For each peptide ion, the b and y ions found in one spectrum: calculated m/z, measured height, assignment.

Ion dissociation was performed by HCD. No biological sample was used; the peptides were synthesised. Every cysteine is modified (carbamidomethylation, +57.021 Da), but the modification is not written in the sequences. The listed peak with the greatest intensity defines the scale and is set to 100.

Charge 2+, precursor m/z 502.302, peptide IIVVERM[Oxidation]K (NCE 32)
productMz = 777.429, int = 100, annotation = y6
productMz = 227.175, int = 62, annotation = b2
productMz = 678.360, int = 44, annotation = y5
productMz = 389.218, int = 37, annotation = y6^2
productMz = 445.760, int = 23, annotation = y7^2
productMz = 579.292, int = 17, annotation = y4
productMz = 326.244, int = 10, annotation = b3
productMz = 890.513, int = 9, annotation = y7
productMz = 450.249, int = 7, annotation = y3
productMz = 339.684, int = 5, annotation = y5^2
productMz = 147.113, int = 2, annotation = y1
productMz = 294.148, int = 1, annotation = y2
productMz = 710.456, int = 1, annotation = b6
productMz = 425.312, int = 1, annotation = b4
productMz = 857.491, int = 1, annotation = b7
productMz = 290.150, int = 1, annotation = y4^2
productMz = 554.355, int = 1, annotation = b5

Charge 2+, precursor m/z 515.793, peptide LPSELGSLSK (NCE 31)
productMz = 459.251, int = 100, annotation = y9^2
productMz = 820.441, int = 30, annotation = y8
productMz = 917.494, int = 15, annotation = y9
productMz = 147.113, int = 10, annotation = y1
productMz = 211.144, int = 10, annotation = b2
productMz = 604.366, int = 9, annotation = y6
productMz = 733.409, int = 9, annotation = y7
productMz = 491.282, int = 8, annotation = y5
productMz = 797.440, int = 6, annotation = b8
productMz = 427.219, int = 5, annotation = b4
productMz = 234.145, int = 3, annotation = y2
productMz = 298.176, int = 3, annotation = b3
productMz = 540.303, int = 2, annotation = b5
productMz = 684.356, int = 2, annotation = b7
productMz = 434.261, int = 1, annotation = y4

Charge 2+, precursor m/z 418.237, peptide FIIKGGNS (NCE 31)
productMz = 575.315, int = 100, annotation = y6
productMz = 462.231, int = 33, annotation = y5
productMz = 261.160, int = 19, annotation = b2
productMz = 106.050, int = 13, annotation = y1
productMz = 688.399, int = 13, annotation = y7
productMz = 334.136, int = 5, annotation = y4
productMz = 730.425, int = 2, annotation = b7
productMz = 220.093, int = 2, annotation = y2
productMz = 374.244, int = 1, annotation = b3
productMz = 344.703, int = 1, annotation = y7^2

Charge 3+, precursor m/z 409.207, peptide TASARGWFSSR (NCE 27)
productMz = 527.265, int = 100, annotation = y9^2
productMz = 562.783, int = 34, annotation = y10^2
productMz = 173.092, int = 8, annotation = b2
productMz = 483.749, int = 6, annotation = y8^2
productMz = 349.183, int = 4, annotation = y3
productMz = 496.251, int = 3, annotation = y4
productMz = 739.352, int = 3, annotation = y6
productMz = 175.119, int = 2, annotation = y1
productMz = 448.230, int = 1, annotation = y7^2
productMz = 262.151, int = 1, annotation = y2
productMz = 682.331, int = 1, annotation = y5
productMz = 248.629, int = 1, annotation = y4^2

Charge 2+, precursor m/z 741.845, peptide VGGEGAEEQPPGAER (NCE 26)
productMz = 626.326, int = 100, annotation = y6
productMz = 857.364, int = 23, annotation = b9
productMz = 754.384, int = 16, annotation = y7
productMz = 1012.469, int = 15, annotation = y9
productMz = 883.427, int = 15, annotation = y8
productMz = 1140.528, int = 12, annotation = y11
productMz = 529.273, int = 10, annotation = y5
productMz = 343.161, int = 7, annotation = b4
productMz = 729.305, int = 6, annotation = b8
productMz = 600.262, int = 6, annotation = b7
productMz = 471.220, int = 5, annotation = b6
productMz = 663.800, int = 5, annotation = y13^2
productMz = 1083.506, int = 5, annotation = y10
productMz = 692.310, int = 5, annotation = y14^2
productMz = 304.162, int = 3, annotation = y2
productMz = 432.220, int = 3, annotation = y4
productMz = 175.119, int = 2, annotation = y1
productMz = 954.416, int = 2, annotation = b10
productMz = 214.119, int = 2, annotation = b3
productMz = 635.289, int = 2, annotation = y12^2
productMz = 400.183, int = 1, annotation = b5
productMz = 157.097, int = 1, annotation = b2
productMz = 375.199, int = 1, annotation = y3
productMz = 1179.528, int = 1, annotation = b13
productMz = 1326.592, int = 1, annotation = y13
productMz = 1383.614, int = 1, annotation = y14
productMz = 570.768, int = 1, annotation = y11^2
productMz = 1308.570, int = 1, annotation = b14
productMz = 1269.571, int = 1, annotation = y12
productMz = 1051.469, int = 1, annotation = b11
productMz = 542.257, int = 1, annotation = y10^2
productMz = 1108.491, int = 1, annotation = b12
productMz = 506.738, int = 1, annotation = y9^2
productMz = 442.217, int = 1, annotation = y8^2
productMz = 377.696, int = 1, annotation = y7^2

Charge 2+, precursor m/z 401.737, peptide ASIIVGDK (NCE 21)
productMz = 531.314, int = 100, annotation = y5
productMz = 644.398, int = 69, annotation = y6
productMz = 418.230, int = 58, annotation = y4
productMz = 731.430, int = 29, annotation = y7
productMz = 159.076, int = 25, annotation = b2
productMz = 322.703, int = 23, annotation = y6^2
productMz = 319.161, int = 22, annotation = y3
productMz = 272.160, int = 10, annotation = b3
productMz = 385.245, int = 8, annotation = b4
productMz = 366.219, int = 5, annotation = y7^2
productMz = 147.113, int = 2, annotation = y1
productMz = 262.140, int = 2, annotation = y2
productMz = 484.313, int = 2, annotation = b5
productMz = 266.160, int = 1, annotation = y5^2
productMz = 656.361, int = 1, annotation = b7

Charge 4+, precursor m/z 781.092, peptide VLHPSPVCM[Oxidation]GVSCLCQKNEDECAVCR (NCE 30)
productMz = 964.890, int = 100, annotation = y15^2
productMz = 730.425, int = 51, annotation = b7
productMz = 350.219, int = 43, annotation = b3
productMz = 1094.512, int = 28, annotation = b10
productMz = 665.286, int = 27, annotation = y5
productMz = 1042.934, int = 27, annotation = y17^2
productMz = 547.760, int = 25, annotation = b10^2
productMz = 505.255, int = 23, annotation = y4
productMz = 890.455, int = 21, annotation = b8
productMz = 794.328, int = 21, annotation = y6
productMz = 1152.441, int = 21, annotation = y9
productMz = 335.150, int = 18, annotation = y2
productMz = 909.355, int = 18, annotation = y7
productMz = 921.374, int = 17, annotation = y14^2
productMz = 841.358, int = 16, annotation = y13^2
productMz = 784.816, int = 16, annotation = y12^2
productMz = 175.119, int = 15, annotation = y1
productMz = 519.249, int = 15, annotation = b9^2
productMz = 434.218, int = 14, annotation = y3
productMz = 534.303, int = 13, annotation = b5
productMz = 1014.424, int = 12, annotation = y16^2
productMz = 1037.491, int = 10, annotation = b9
productMz = 445.731, int = 10, annotation = b8^2
productMz = 1116.452, int = 9, annotation = y18^2
productMz = 1193.581, int = 9, annotation = b11
productMz = 704.801, int = 8, annotation = y11^2
productMz = 1280.536, int = 8, annotation = y10
productMz = 640.772, int = 7, annotation = y10^2
productMz = 316.182, int = 6, annotation = b6^2
productMz = 631.356, int = 3, annotation = b6
productMz = 857.383, int = 3, annotation = b15^2
productMz = 597.294, int = 3, annotation = b11^2
productMz = 738.337, int = 3, annotation = b19^3
productMz = 695.323, int = 3, annotation = b18^3
productMz = 1568.625, int = 2, annotation = y12